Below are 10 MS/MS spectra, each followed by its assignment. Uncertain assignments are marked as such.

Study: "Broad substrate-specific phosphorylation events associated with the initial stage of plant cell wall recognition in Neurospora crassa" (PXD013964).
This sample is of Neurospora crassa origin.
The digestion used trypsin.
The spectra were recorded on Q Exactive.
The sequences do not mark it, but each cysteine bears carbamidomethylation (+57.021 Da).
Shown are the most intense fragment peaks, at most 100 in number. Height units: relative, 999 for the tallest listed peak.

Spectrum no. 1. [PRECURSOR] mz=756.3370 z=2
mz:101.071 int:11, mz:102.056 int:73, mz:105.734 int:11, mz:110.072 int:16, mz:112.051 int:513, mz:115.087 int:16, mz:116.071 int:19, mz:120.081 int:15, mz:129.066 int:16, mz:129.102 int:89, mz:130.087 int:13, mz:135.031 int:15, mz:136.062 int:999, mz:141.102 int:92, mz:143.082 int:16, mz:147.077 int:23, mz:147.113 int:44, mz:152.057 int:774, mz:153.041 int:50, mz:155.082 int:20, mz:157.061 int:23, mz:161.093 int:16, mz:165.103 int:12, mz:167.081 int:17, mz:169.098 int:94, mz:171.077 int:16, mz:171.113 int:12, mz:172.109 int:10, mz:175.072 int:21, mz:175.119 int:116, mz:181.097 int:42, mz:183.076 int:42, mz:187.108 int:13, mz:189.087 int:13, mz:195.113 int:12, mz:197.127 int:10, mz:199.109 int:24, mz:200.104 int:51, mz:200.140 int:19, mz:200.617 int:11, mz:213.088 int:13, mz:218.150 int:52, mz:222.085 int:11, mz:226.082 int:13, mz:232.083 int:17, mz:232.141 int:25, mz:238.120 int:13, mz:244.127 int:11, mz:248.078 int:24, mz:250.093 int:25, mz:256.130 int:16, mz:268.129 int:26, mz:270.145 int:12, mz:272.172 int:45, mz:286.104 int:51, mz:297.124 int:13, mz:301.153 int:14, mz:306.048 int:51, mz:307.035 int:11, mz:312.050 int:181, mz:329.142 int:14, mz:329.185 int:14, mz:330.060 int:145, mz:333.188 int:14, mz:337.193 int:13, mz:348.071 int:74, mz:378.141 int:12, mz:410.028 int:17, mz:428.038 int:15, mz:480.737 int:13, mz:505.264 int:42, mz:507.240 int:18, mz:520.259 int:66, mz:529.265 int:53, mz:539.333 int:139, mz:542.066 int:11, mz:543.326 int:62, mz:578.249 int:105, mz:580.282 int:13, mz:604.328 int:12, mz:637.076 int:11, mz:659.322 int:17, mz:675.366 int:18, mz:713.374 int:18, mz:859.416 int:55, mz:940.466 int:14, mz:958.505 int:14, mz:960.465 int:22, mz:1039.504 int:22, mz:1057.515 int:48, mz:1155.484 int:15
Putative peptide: TSPAPTS(ph)DAVSAEAK
Reliability: 80%
Alternative assignments: TSPAPT(ph)SDAVSAEAK [10%]
Too few site-determining ions to place the modification firmly.
Marked peaks under the best match: Imm-E at 102.056; y1-H2O at 129.102; y1-NH3 at 130.087; y1 at 147.113; a2 at 161.093; b2-H2O at 171.077; b2 at 189.087; y2-H2O at 200.140; y2 at 218.150; b3-H2O at 268.129; y3-H2O at 329.185; y10-H3PO4++ at 480.737; y5 at 505.264; y11-H3PO4++ at 529.265; y11++ at 578.249; y6 at 604.328; y7 at 675.366; y9-H3PO4 at 859.416; y10-H3PO4 at 960.465; y11-H3PO4 at 1057.515; y11 at 1155.484

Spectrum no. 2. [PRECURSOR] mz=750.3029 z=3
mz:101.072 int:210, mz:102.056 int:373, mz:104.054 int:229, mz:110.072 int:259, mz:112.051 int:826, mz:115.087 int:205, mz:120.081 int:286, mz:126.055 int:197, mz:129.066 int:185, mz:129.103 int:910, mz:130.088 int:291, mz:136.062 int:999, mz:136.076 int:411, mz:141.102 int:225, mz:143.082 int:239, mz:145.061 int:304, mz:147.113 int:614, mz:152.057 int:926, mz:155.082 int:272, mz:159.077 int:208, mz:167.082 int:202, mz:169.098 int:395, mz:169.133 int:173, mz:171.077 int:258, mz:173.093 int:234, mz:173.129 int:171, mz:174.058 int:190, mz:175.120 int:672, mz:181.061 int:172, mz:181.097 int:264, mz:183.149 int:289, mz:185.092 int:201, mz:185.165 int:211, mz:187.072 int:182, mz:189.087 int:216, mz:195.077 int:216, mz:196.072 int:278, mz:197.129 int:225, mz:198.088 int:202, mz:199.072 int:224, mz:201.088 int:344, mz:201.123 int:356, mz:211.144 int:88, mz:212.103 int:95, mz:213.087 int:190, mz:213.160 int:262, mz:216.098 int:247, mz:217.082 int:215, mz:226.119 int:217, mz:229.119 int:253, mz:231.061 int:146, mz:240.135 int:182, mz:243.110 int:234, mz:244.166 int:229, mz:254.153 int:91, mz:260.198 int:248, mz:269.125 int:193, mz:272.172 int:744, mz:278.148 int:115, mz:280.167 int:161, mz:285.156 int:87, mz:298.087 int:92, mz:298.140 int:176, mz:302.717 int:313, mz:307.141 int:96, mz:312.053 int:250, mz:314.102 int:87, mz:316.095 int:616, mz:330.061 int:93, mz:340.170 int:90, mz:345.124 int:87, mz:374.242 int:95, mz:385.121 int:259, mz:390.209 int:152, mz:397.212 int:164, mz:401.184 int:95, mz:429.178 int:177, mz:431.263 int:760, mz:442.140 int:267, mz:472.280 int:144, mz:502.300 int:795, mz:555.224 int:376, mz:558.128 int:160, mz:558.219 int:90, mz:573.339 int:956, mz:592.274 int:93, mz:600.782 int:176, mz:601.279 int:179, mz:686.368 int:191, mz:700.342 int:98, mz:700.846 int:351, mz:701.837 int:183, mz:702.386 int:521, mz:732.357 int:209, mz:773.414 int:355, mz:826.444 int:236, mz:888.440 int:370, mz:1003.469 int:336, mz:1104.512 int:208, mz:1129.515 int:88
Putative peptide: GSS(ph)MDIESGSNTDDAEAAGNLK
Reliability: 65%
Alternative assignments: GS(ph)SMDIESGSNTDDAEAAGNLK [15%]; GSSMDIES(ph)GSNTDDAEAAGNLK [5%]; GSSMDIESGS(ph)NTDDAEAAGNLK [5%]
Too few site-determining ions to place the modification firmly.
Marked peaks under the best match: Imm-E at 102.056; Imm-M at 104.054; y1-H2O at 129.103; y1-NH3 at 130.088; b2 at 145.061; y1 at 147.113; internal AGN at 243.110; y2 at 260.198; internal GNL at 285.156; b3 at 312.053; b4-H3PO4 at 345.124; y3 at 374.242; y4 at 431.263; y5 at 502.300; b5 at 558.128; y6 at 573.339; y12-H2O++ at 600.782; y12-NH3++ at 601.279; y7 at 702.386; y8 at 773.414; y9 at 888.440; y10 at 1003.469; y11 at 1104.512

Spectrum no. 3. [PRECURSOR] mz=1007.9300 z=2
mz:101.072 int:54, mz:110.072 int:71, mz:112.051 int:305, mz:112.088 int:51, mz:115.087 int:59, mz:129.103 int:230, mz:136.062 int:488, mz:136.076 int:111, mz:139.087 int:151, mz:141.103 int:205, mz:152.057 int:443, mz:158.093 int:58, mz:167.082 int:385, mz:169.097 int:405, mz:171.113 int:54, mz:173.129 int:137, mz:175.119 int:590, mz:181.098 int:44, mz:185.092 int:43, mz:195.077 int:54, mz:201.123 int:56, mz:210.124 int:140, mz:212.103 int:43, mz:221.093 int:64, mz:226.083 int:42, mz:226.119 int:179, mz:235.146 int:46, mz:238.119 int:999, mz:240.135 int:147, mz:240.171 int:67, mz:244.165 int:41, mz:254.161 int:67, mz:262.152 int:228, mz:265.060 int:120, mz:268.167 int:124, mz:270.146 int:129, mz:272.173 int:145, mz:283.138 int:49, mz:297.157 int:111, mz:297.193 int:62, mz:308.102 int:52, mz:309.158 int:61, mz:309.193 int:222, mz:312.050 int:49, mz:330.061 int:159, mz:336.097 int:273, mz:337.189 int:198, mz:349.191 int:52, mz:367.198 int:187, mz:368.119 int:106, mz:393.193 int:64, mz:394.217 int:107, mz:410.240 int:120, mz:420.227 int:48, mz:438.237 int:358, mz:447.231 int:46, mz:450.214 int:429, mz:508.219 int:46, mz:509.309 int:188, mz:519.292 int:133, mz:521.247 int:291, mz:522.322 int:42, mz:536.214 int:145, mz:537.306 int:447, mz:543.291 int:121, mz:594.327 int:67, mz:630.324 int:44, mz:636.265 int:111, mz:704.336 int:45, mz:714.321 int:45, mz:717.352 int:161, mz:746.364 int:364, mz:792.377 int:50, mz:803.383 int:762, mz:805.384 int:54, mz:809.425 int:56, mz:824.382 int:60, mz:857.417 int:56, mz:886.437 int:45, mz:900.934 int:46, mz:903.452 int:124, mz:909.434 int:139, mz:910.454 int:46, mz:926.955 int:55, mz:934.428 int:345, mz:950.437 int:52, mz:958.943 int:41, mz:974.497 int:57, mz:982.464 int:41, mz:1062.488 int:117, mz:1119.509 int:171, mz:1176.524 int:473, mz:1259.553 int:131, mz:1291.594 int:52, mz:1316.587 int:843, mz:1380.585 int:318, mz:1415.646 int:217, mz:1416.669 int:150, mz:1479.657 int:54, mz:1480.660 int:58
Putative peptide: SIS(ph)PAVGM(ox)GGQMGPQAGMSR
Reliability: 95%
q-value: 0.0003
Marked peaks: Imm-Q at 101.072; Imm-R-NH3 at 112.088; y1-NH3 at 158.093; a2 at 173.129; y1 at 175.119; b2 at 201.123; y2 at 262.152; internal PAV at 268.167; b3-H3PO4 at 270.146; internal PQA at 297.157; internal S(ph)PA at 336.097; b4-H3PO4 at 367.198; b3 at 368.119; y3 at 393.193; b5-H3PO4 at 438.237; y4 at 450.214; a5 at 508.219; y5 at 521.247; b5 at 536.214; b6-H3PO4 at 537.306; b7-H3PO4 at 594.327; y7 at 746.364; y17-CH4SO++ at 792.377; y8 at 803.383; y17++ at 824.382; y9 at 934.428; parent-H3PO4++ at 958.943; y10 at 1062.488; y11 at 1119.509; y12 at 1176.524; y14-CH4SO at 1316.587; y14 at 1380.585; y15 at 1479.657; y15 iso1 at 1480.660

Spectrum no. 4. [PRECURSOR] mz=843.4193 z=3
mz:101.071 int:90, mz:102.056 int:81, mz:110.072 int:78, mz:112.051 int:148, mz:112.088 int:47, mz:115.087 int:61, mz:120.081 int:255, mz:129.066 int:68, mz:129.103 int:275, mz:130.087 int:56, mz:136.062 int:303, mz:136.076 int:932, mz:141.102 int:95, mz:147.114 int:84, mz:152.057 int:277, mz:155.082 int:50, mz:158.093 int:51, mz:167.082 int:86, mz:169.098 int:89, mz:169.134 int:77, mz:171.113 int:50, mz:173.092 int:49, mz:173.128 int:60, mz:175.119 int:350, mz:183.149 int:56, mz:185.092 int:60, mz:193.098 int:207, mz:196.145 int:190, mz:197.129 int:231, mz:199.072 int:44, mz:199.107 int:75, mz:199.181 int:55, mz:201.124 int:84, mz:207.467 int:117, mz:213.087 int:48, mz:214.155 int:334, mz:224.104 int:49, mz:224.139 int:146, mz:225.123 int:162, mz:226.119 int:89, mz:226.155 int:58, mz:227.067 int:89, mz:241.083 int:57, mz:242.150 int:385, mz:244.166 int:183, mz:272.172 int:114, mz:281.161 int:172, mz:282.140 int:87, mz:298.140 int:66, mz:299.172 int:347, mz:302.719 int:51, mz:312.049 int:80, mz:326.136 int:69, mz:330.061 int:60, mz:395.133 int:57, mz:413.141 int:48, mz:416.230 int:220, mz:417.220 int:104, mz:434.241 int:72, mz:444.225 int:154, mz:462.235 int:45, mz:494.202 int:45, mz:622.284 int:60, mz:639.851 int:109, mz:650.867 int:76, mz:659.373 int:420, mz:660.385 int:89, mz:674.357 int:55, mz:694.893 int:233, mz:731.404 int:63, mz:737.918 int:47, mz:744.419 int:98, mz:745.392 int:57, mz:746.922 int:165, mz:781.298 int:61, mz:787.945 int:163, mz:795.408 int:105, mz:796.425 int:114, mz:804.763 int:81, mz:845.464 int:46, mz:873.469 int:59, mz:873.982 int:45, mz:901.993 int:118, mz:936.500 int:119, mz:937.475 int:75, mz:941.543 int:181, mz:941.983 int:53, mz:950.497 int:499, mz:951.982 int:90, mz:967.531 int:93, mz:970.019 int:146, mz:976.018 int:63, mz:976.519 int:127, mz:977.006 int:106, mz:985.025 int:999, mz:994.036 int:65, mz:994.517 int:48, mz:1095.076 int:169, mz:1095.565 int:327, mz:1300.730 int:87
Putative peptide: QLGYPS(ph)GGNSVAPPRPTQPLQQR
Reliability: 99%
Marked peaks: a1 at 101.071; Imm-R-NH3 at 112.088; Imm-Y at 136.076; internal AP-CO at 141.102; y1-NH3 at 158.093; internal AP at 169.098; internal LG at 171.113; y1 at 175.119; internal PT at 199.107; a2 at 214.155; b2-H2O at 224.139; b2-NH3 at 225.123; internal QP at 226.119; b2 at 242.150; b3-H2O at 281.161; b3 at 299.172; a4 at 434.241; b4-H2O at 444.225; b4 at 462.235; y11-NH3++ at 650.867; y11++ at 659.373; y12++ at 694.893; y13++ at 744.419; y14++ at 787.945; y16++ at 873.469; y17++ at 901.993; y18-H3PO4++ at 936.500; y8-NH3 at 950.497; y8 at 967.531; y19-H3PO4++ at 985.025; y21-H3PO4++ at 1095.076

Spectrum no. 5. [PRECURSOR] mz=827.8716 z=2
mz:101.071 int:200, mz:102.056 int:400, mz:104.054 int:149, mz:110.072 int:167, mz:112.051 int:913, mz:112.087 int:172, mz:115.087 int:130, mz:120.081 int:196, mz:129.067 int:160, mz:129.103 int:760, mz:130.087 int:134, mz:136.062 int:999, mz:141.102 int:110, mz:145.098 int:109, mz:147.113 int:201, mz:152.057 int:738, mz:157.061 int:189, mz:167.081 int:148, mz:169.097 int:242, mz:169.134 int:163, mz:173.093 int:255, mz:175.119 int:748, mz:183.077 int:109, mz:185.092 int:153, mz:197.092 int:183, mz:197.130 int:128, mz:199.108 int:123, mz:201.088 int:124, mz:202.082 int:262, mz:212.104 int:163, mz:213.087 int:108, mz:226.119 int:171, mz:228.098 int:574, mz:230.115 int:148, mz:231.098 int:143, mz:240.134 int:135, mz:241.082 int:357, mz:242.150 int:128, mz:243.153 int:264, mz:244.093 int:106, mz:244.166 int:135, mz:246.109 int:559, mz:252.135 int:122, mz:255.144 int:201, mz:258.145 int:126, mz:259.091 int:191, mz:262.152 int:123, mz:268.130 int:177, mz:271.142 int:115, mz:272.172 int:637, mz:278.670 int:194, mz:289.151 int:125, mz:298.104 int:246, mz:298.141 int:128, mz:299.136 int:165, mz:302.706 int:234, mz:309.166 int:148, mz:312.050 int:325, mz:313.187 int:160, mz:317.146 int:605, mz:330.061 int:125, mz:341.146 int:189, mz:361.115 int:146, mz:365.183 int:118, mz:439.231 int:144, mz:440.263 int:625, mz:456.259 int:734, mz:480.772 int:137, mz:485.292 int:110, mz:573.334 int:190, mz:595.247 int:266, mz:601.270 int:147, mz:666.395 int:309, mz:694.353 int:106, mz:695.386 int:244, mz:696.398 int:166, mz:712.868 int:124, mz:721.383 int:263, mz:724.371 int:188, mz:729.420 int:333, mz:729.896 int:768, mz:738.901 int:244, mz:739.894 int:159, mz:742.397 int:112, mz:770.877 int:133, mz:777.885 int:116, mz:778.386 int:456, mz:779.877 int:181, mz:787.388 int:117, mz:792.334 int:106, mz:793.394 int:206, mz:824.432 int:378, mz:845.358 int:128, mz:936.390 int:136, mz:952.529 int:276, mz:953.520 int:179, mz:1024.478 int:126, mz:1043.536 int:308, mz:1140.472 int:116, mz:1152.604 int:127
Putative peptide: NGVIDRS(ph)S(ph)PLPPSR
Reliability: 90%
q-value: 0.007
Marked peaks: Imm-R-NH3 at 112.087; y1 at 175.119; y2 at 262.152; b3 at 271.142; y4-NH3 at 439.231; y4 at 456.259; y6 at 666.395; b7-H3PO4 at 724.371

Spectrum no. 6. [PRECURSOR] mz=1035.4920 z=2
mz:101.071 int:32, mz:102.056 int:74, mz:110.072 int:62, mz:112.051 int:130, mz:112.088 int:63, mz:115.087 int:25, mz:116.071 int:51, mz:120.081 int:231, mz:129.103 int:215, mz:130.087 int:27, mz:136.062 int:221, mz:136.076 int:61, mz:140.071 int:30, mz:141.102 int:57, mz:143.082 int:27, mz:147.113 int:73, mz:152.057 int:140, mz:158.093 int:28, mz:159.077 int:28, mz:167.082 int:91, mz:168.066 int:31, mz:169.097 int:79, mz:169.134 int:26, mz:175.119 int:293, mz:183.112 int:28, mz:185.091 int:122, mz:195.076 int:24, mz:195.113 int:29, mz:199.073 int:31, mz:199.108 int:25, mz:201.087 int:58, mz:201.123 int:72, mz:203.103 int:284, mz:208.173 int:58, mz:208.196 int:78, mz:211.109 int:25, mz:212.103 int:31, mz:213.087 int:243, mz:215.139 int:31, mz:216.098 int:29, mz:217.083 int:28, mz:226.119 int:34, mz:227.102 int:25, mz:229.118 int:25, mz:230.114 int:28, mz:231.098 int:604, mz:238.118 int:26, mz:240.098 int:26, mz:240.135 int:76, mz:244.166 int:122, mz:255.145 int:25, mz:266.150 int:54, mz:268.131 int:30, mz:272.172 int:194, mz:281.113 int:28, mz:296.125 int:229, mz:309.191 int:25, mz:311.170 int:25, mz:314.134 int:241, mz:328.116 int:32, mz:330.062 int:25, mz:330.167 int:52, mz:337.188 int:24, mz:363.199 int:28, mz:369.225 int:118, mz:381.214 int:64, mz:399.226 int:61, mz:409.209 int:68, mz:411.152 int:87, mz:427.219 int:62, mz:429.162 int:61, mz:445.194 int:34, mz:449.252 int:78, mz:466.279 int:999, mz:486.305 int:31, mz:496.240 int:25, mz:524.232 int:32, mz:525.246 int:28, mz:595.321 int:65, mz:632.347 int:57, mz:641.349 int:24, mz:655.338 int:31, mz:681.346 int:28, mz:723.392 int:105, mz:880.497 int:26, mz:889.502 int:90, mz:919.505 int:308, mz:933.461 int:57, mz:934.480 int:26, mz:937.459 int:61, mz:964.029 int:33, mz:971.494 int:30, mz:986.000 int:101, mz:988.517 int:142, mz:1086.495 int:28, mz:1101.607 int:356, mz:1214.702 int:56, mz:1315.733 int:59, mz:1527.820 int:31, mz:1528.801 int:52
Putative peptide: TEVDPDTIIS(ph)PVQEPPPR
Reliability: 99%
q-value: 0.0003
Marked peaks: Imm-Q at 101.071; Imm-E at 102.056; Imm-R-NH3 at 112.088; y1-NH3 at 158.093; y1 at 175.119; internal PP at 195.113; internal DT-H2O at 199.073; internal EP-CO at 199.108; internal EV-CO at 201.123; a2 at 203.103; internal EV-H2O at 211.109; b2-H2O at 213.087; internal TI at 215.139; internal DT at 217.083; internal EP at 227.102; internal EV at 229.118; b2 at 231.098; y2-NH3 at 255.145; y2 at 272.172; internal PDT-H2O at 296.125; internal PDT at 314.134; internal DPD at 328.116; b3 at 330.167; y3 at 369.225; internal PDTI at 427.219; internal DPDT at 429.162; b4 at 445.194; y4-NH3 at 449.252; y4 at 466.279; b5-H2O at 524.232; y5 at 595.321; y8 at 919.505; y9-H3PO4 at 988.517; y9 at 1086.495; y10-H3PO4 at 1101.607; y11-H3PO4 at 1214.702; y12-H3PO4 at 1315.733; y14-H3PO4 at 1527.820

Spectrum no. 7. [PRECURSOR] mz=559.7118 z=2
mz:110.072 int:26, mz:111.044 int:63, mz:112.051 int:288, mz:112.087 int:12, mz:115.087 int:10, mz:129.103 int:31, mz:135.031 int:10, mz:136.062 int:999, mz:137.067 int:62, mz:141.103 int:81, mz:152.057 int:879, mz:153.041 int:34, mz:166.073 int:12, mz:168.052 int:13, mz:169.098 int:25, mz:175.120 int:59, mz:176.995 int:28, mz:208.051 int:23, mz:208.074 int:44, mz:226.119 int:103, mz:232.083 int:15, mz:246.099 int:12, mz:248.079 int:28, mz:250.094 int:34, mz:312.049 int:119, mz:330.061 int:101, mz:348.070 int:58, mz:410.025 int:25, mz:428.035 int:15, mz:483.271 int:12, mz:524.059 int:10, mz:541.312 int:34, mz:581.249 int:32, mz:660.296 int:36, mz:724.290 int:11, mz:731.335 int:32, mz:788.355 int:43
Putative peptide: S(ph)VGAGESEM(ox)R
Reliability: 90%
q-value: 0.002
Marked peaks: Imm-R-NH3 at 112.087; b2-H3PO4 at 169.098; y1 at 175.120; b3-H3PO4 at 226.119; y6-CH4SO at 660.296; y6 at 724.290; y7-CH4SO at 731.335; y8-CH4SO at 788.355

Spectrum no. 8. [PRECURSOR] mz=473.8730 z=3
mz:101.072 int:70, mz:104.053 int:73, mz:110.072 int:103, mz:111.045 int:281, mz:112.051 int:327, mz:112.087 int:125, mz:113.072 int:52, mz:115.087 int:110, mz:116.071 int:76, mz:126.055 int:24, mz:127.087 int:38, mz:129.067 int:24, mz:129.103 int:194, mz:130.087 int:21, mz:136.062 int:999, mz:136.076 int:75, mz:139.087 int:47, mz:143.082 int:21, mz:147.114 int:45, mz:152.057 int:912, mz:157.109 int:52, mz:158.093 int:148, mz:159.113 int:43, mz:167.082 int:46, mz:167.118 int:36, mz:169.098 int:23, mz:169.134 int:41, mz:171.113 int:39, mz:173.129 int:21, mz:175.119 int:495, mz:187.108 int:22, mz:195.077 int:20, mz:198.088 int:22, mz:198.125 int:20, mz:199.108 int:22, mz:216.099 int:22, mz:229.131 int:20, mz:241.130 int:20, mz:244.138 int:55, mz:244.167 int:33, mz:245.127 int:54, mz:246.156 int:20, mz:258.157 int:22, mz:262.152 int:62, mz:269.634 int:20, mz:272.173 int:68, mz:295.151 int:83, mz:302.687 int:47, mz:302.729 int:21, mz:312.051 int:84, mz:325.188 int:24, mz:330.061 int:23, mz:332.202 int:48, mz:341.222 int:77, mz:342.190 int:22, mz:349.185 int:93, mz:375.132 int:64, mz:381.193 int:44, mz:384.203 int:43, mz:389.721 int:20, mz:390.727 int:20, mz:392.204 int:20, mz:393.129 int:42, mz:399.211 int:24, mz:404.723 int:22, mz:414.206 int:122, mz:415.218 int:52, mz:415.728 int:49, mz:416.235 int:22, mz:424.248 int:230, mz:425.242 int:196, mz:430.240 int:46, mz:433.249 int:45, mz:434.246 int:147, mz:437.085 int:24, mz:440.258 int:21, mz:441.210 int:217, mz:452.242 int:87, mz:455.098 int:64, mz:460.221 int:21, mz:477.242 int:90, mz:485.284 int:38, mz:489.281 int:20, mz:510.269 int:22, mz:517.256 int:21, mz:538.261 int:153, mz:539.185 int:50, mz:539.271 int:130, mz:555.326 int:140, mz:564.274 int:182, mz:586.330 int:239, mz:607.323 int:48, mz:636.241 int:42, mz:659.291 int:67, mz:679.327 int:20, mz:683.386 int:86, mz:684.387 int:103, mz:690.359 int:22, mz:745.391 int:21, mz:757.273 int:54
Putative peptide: RSS(ph)TMNVSQSSR
Reliability: 65%
Alternative assignments: RSST(ph)MNVSQSSR [20%]; RS(ph)STMNVSQSSR [15%]
Too few site-determining ions to place the modification firmly.
Marked peaks under the best match: Imm-Q at 101.072; Imm-M at 104.053; Imm-R-NH3 at 112.087; y1-H2O at 157.109; y1-NH3 at 158.093; y1 at 175.119; b2 at 244.138; y2-NH3 at 245.127; y2 at 262.152; y3 at 349.185; b3-H2O at 393.129; b4-H3PO4 at 414.206; parent-H3PO4+++ at 441.210; y4-NH3 at 460.221; y4 at 477.242; y5 at 564.274; b6-H3PO4 at 659.291; b6 at 757.273

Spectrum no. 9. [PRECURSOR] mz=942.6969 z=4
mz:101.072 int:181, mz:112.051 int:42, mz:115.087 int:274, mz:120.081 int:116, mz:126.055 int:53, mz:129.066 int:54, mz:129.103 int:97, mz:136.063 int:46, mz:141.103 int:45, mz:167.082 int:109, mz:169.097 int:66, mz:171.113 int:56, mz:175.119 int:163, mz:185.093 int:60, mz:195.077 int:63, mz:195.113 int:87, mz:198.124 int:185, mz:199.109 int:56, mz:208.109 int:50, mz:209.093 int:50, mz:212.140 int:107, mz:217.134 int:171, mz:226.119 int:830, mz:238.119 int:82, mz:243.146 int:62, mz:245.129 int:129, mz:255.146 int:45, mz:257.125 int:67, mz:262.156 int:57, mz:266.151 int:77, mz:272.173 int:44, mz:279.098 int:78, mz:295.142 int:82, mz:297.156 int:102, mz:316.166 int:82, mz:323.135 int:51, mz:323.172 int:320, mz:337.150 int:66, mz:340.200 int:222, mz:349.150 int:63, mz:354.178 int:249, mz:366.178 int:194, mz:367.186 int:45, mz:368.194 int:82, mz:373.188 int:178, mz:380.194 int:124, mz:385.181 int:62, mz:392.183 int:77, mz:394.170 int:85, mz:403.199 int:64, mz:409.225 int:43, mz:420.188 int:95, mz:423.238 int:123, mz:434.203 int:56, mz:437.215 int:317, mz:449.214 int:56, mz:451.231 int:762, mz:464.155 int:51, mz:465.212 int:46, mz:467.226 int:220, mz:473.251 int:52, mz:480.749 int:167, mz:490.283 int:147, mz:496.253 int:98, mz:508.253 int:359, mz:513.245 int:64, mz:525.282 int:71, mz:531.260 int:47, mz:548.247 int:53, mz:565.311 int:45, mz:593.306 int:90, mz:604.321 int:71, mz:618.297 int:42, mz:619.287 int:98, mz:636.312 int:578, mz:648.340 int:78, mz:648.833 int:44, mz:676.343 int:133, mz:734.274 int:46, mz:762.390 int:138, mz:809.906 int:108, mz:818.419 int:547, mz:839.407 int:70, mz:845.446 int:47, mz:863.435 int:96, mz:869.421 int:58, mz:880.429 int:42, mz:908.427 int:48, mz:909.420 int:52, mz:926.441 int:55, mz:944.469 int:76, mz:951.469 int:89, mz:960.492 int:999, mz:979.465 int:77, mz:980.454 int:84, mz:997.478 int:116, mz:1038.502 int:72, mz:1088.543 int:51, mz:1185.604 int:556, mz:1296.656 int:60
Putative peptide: AS(ph)PQAAQPFASPPANSPFQSAPPQQPQPTGTNPFAR
Reliability: 90%
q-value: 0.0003
Marked peaks: Imm-Q at 101.072; Imm-F at 120.081; internal PA-CO at 141.103; internal SP-H2O at 167.082; internal PA at 169.097; internal PT-CO at 171.113; y1 at 175.119; internal SP at 185.093; internal PP at 195.113; internal PQ-CO at 198.124; internal PT at 199.109; internal PF-CO at 217.134; internal PQ at 226.119; b3-H3PO4 at 238.119; internal PF at 245.129; internal QQ at 257.125; internal PPA at 266.151; internal PQA at 297.156; internal PFA at 316.166; internal PPQ at 323.172; internal PQQ at 354.178; b4-H3PO4 at 366.178; internal PQAA at 368.194; y7-NH3++ at 373.188; internal PPAN at 380.194; internal PFAS at 403.199; internal FQSA at 434.203; b5-H3PO4 at 437.215; internal PPQQ at 451.231; b4 at 464.155; internal PPANS at 467.226; y4-NH3 at 473.251; y9++ at 480.749; y4 at 490.283; internal PQAAQ at 496.253; b6-H3PO4 at 508.253; internal PFQSA at 531.260; y11++ at 593.306; y5 at 604.321; b7-H3PO4 at 636.312; internal PPQQPQ at 676.343; y7 at 762.390; y15-NH3++ at 809.906; y15++ at 818.419; y8 at 863.435; b9-H3PO4 at 880.429; b10-H3PO4 at 951.469; y9 at 960.492; b11-H3PO4 at 1038.502; y10 at 1088.543; y11 at 1185.604

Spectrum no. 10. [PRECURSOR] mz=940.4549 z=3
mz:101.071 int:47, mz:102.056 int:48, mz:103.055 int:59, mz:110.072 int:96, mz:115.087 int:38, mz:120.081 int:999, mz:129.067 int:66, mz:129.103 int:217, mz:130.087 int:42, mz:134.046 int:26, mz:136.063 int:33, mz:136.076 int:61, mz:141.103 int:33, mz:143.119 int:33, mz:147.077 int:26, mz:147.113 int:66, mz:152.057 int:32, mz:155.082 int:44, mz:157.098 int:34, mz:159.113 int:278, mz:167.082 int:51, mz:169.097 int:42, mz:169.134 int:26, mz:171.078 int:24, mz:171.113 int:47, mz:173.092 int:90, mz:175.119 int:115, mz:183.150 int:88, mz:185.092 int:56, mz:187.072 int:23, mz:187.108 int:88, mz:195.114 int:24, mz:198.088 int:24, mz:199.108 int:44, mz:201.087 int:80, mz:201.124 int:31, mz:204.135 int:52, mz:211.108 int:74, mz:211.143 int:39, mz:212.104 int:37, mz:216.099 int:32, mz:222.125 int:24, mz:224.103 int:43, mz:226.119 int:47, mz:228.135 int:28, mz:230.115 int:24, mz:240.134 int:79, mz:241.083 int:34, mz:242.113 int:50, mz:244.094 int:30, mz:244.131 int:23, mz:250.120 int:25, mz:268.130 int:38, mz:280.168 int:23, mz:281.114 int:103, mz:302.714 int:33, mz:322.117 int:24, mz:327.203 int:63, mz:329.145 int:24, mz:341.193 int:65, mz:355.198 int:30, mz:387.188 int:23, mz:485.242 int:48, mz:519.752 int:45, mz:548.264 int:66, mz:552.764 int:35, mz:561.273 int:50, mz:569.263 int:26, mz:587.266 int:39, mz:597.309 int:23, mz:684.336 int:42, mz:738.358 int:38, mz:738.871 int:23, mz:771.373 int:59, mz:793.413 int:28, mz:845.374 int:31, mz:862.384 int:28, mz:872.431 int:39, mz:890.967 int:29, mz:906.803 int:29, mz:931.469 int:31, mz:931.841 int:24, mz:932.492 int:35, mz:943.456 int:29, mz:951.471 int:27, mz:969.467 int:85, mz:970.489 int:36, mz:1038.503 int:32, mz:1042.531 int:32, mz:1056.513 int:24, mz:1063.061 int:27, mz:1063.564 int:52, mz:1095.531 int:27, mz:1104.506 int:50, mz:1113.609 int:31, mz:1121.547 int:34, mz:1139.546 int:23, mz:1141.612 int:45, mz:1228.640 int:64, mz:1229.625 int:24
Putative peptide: SVGGPETRFPISPSGITS(ph)PTSSQQHGK
Reliability: 75%
Alternative assignments: SVGGPETRFPISPSGIT(ph)SPTSSQQHGK [5%]; SVGGPETRFPISPS(ph)GITSPTSSQQHGK [5%]
Too few site-determining ions to place the modification firmly.
Marked peaks under the best match: Imm-Q at 101.071; Imm-E at 102.056; Imm-H at 110.072; Imm-F at 120.081; y1-H2O at 129.103; y1-NH3 at 130.087; internal GI-CO at 143.119; y1 at 147.113; internal GP at 155.082; internal VG at 157.098; a2 at 159.113; internal SP-H2O at 167.082; b2-H2O at 169.097; internal GI at 171.113; internal PI-CO at 183.150; internal SP at 185.092; b2 at 187.108; internal SQ-H2O at 198.088; internal PT at 199.108; internal IS at 201.124; y2 at 204.135; internal PI at 211.143; internal GGP at 212.104; internal SQ at 216.099; internal PSG-H2O at 224.103; b3-H2O at 226.119; internal PSG at 242.113; b3 at 244.131; internal SPSG at 329.145; y3 at 341.193; internal PSGI at 355.198; y9++ at 485.242; y10-H3PO4++ at 519.752; y5 at 597.309; y6 at 684.336; y7 at 771.373; y8 at 872.431; b9 at 931.469; y9-H2O at 951.471; y9 at 969.467; y10-H3PO4 at 1038.503; a11 at 1113.609; y11-H3PO4 at 1139.546; b11 at 1141.612; b12 at 1228.640